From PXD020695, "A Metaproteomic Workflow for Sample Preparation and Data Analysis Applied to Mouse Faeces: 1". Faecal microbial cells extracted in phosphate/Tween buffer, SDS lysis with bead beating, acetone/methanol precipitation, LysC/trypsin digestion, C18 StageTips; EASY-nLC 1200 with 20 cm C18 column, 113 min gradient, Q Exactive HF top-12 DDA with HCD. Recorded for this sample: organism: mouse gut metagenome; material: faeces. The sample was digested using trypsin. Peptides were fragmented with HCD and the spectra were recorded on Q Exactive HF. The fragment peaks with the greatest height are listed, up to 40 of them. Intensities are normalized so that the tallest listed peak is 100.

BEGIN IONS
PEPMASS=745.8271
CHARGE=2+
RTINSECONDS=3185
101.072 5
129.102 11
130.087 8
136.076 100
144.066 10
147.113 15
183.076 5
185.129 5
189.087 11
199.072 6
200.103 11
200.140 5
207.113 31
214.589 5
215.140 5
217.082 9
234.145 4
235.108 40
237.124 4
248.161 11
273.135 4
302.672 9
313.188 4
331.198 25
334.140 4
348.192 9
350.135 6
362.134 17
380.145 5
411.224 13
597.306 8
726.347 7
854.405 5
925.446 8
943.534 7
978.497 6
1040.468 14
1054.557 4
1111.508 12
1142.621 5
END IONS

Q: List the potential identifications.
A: DTYADAQEWYTK - secure

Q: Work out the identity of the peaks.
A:
  101.072 imm Q
  129.102 y1-18
  130.087 y1-17
  136.076 imm Y
  147.113 y1
  189.087 a2
  199.072 b2-18
  200.103 int AQ
  207.113 int YA-28
  217.082 b2
  235.108 int YA
  248.161 y2
  350.135 int YAD
  362.134 b3-18
  380.145 b3
  411.224 y3
  597.306 y4
  726.347 y5
  854.405 y6
  925.446 y7
  1040.468 y8
  1111.508 y9

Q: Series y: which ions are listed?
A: y1, y2, y3, y4, y5, y6, y7, y8 and y9.

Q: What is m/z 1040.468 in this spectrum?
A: The ion y8 gives the peak at m/z 1040.468; it corresponds to the last 8 residues (DAQEWYTK), charge 1+.

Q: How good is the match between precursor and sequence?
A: Referenced to the computed m/z of 745.8253, the error is +2.4 ppm.